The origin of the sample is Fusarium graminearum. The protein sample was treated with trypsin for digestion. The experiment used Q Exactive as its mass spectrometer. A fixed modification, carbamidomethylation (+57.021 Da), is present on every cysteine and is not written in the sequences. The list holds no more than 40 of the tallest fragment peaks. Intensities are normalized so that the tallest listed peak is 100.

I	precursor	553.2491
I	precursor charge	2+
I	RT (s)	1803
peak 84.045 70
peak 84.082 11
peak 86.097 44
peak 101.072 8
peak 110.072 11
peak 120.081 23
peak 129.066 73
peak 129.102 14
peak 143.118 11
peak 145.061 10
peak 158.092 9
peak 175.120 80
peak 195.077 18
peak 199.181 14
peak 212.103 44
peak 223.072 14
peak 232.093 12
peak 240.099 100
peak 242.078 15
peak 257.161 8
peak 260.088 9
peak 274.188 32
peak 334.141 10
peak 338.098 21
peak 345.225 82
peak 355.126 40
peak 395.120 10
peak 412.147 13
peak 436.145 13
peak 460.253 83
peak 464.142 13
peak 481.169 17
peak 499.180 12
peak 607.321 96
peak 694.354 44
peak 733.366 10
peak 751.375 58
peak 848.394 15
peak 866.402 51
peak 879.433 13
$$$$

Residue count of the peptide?
Number of residues: 10.

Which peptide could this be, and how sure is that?
[Gln->pyro-Glu]-QQDGSFDAVR
Posterior probability: 99%

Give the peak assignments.
y1+ +R at 175.120 | y2+ +V at 274.188 | y3+ +A at 345.225 | y4+ +D at 460.253 | y5+ +F at 607.321 | y6+ +S at 694.354 | y7+ +G at 751.375 | y8+ +D at 866.402 | b2+ +[Gln->pyro-Glu]-QQ at 240.099 | b3+ +D at 355.126 | b4+ +G at 412.147 | b5+ +S at 499.180 | y1-NH3+ at 158.092 | y2-NH3+ at 257.161 | y7-H2O+ at 733.366 | y8-H2O+ at 848.394 | b2-NH3+ at 223.072 | b3-NH3+ at 338.098 | b4-NH3+ at 395.120 | b5-H2O+ at 481.169 | a1+ at 84.045 | a2+ at 212.103 | int. GS at 145.061 | int. DGS-H2O at 242.078 | int. DGS at 260.088 | int. FDA at 334.141 | imm(Q) at 101.072 | imm(F) at 120.081

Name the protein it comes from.
Translation initiation factor eIF2B subunit alpha (FUG_LOCUS18804, A0A2H3GVL6, Gibberella zeae), residues 104 to 113.

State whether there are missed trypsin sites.
The peptide contains none.

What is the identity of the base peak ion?
mz=240.099; ion=b2+; description=the first 2 residues (QQ), charge 1+

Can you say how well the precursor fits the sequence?
Theoretical m/z 553.2491; mass error 0.0 ppm.